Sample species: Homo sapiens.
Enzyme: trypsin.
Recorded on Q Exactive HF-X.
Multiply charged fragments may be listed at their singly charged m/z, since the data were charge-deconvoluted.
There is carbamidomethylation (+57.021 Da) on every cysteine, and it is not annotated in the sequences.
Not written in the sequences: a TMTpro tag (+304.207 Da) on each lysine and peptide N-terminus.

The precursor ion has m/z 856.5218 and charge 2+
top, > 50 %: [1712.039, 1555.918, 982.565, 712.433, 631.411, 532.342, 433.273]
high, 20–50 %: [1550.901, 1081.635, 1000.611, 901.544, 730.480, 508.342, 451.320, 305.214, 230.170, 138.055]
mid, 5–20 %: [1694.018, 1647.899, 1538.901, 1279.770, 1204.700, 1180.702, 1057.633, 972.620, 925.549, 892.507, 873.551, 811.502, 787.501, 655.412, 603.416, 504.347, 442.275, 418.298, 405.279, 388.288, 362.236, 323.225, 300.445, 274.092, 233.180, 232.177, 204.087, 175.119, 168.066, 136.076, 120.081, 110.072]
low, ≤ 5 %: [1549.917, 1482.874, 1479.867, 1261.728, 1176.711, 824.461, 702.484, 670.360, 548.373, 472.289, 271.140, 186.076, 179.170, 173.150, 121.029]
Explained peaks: immonium F at 120.081 | int VGN at 271.140 | cleaved tag at 305.214 | b_1 at 362.236 | a_2 at 405.279 | b_2 at 433.273 | y_1 at 451.320 | a_3 at 504.347 | y_2 at 508.342 | b_3 at 532.342 | a_4 at 603.416 | b_4 at 631.411 | y_3 at 655.412 | a_5 at 702.484 | y_4 at 712.433 | b_5 at 730.480 | b_6 at 787.501 | y_5 at 811.502 | a_7 at 873.551 | b_7 at 901.544 | y_6 at 925.549 | a_8 at 972.620 | y_7 at 982.565 | b_8 at 1000.611 | b_9 at 1057.633 | y_8 at 1081.635 | a_10 at 1176.711 | y_9 at 1180.702 | b_10 at 1204.700 | b_11 at 1261.728 | y_10 at 1279.770 | prec at 1712.039
Proposed sequence: GAVVVGNVGFGK
Confidence: firm
Lower-ranked matches: -
Chemical formula: C66[13C]14H132N16[15N]4O20
Theoretical neutral mass: 1711.0278 Da
Precursor mass error: +0.7 ppm
Intensity explained: 71%
Bond coverage: 11 of 11
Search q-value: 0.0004
Protein's organism: Homo sapiens
Neutral mass: 1711.029 Da